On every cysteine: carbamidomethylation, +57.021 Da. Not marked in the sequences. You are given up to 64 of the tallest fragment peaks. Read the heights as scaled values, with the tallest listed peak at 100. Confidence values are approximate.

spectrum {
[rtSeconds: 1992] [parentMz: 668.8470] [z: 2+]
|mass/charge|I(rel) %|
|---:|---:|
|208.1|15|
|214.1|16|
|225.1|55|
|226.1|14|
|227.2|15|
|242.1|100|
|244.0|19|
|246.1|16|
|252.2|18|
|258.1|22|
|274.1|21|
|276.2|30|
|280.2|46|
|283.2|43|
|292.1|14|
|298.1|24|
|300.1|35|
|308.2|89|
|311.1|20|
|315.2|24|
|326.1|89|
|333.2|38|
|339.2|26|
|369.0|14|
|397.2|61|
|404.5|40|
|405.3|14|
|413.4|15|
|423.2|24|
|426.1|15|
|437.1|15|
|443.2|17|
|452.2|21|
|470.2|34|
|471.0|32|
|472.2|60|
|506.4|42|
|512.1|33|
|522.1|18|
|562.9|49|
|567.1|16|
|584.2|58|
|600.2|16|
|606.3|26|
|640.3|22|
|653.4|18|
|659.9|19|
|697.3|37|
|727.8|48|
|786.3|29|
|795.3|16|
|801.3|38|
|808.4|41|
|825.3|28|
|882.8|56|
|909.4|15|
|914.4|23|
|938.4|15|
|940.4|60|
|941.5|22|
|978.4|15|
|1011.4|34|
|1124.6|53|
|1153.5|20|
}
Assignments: y2 +VK (246.1), y3 +S (333.2), y4 +H (470.2), y5 +N (584.2), y6 +I (697.3), y7 +Q (825.3), y7++ (413.4), y8 +D (940.4), y9 +A (1011.4), y9++ (506.4), y10 +L (1124.6), y10++ (562.9), b3 +[-17.0265]-QTL (326.1), b4 +A (397.2), b5 +D (512.1), b6 +Q (640.3), y3-H2O (315.2), y4-H2O (452.2), b3-H2O (308.2), a3 (298.1), a4 (369.0), precursor-H2O++ (659.9), y8 isotope (941.5)
Peptide: [-17.0265]-QTLADQINHSVK
Certainty: 99%
Modified residues: cyclisation to pyroglutamate on the N-terminus | Molecular formula: C57H93N17O20 | Calculated monoisotopic mass: 1335.6783 Da | Precursor error: +0.9 ppm | Explained intensity: 44% | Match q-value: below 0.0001 | Organism: Bacillus subtilis | Order not fixed by the main ion series: Q1-T2, V11-K12

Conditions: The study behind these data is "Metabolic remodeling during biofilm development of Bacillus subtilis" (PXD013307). Source species: Bacillus subtilis subsp. subtilis NCIB 3610 = ATCC 6051 = DSM 10. Sample details: strain: NCIB 3610; material: pellicle biofilm cells; time: 28 h. Proteolytic enzyme: trypsin. Which fragmentation method? HCD. Low-resolution MS/MS; allow 0.5 m/z on fragment masses.